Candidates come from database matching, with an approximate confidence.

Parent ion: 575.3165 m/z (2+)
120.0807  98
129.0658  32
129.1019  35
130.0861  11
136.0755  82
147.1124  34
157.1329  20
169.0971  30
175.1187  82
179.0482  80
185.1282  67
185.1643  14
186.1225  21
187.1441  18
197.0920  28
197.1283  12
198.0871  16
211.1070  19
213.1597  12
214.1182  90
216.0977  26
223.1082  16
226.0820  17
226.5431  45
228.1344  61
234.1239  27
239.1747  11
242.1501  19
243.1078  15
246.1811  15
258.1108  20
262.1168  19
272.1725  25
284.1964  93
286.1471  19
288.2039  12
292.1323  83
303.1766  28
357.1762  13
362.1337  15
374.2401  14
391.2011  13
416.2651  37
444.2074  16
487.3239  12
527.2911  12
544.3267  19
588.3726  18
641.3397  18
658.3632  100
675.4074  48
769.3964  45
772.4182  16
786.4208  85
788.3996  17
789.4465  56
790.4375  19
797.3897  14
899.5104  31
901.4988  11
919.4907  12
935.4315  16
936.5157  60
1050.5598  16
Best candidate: VNFNSTLQVK (0.99)
Modified residues: none
Chemical formula: C51H84N14O16
Share of listed intensity explained: 28%
Source protein: Fervidolysin (fls, Q93LQ6)
Organism: Fervidobacterium pennivorans
Precursor neutral mass: 1148.618 Da
Order taken from the database: none
What each peak is: 120.0807 Imm-F | 214.1182 b2 | 936.5157 y8 | 789.4465 y7 | 675.4074 y6 | 129.1019 y1-H2O | 147.1124 y1 | 197.0920 b2-NH3 | 186.1225 a2 | 588.3726 y5 | 772.4182 y7-NH3 | 1050.5598 y9 | 246.1811 y2 | 374.2401 y3 | 487.3239 y4 | 919.4907 y8-NH3 | 130.0861 y1-NH3

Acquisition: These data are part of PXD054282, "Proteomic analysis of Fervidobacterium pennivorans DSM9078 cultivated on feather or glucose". Sampled organism(s): Fervidobacterium pennivorans DSM 9078. Sample conditions: strain: DSM 9078; genome: CP003260. Cleavage enzyme: trypsin. Run on Orbitrap Exploris 480.